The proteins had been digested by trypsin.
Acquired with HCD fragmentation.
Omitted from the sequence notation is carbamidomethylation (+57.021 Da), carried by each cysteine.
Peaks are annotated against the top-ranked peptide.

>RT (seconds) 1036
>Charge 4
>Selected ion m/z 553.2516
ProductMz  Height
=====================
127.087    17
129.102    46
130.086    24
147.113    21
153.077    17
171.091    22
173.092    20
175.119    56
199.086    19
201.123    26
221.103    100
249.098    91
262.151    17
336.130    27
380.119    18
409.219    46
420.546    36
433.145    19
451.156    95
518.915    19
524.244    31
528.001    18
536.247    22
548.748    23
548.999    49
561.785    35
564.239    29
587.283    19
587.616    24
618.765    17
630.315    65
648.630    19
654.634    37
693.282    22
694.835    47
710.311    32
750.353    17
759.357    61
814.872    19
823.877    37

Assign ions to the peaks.
y1 at 175.119; y2 at 262.151; y3 at 409.219; y4 at 524.244; y6 at 710.311; y9 2+ at 561.785; y10 2+ at 630.315; y10 3+ at 420.546; y11 2+ at 694.835; y12 2+ at 759.357; y13 2+ at 823.877; y14 3+ at 587.283; y16 3+ at 654.634; b2 at 249.098; b3 at 336.130; b4 at 451.156; b5 at 564.239; b6 at 693.282; y12-H2O 2+ at 750.353; y13-H2O 2+ at 814.872; b4-H2O at 433.145; a2 at 221.103; a5 at 536.247; precursor-H2O 4+ at 548.748; precursor-NH3 4+ at 548.999; y14 3+ 13C at 587.616

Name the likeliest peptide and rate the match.
[Gln->pyro-Glu]-QHSDLEEEHRKQGEDFSR (0.99)

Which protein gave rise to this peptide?
Golgi integral membrane protein 4 (GOLIM4, O00461), residues 131 to 148.

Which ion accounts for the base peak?
m/z 221.103 corresponds to a2, i.e. the first 2 residues (QH), charge 1+, minus CO.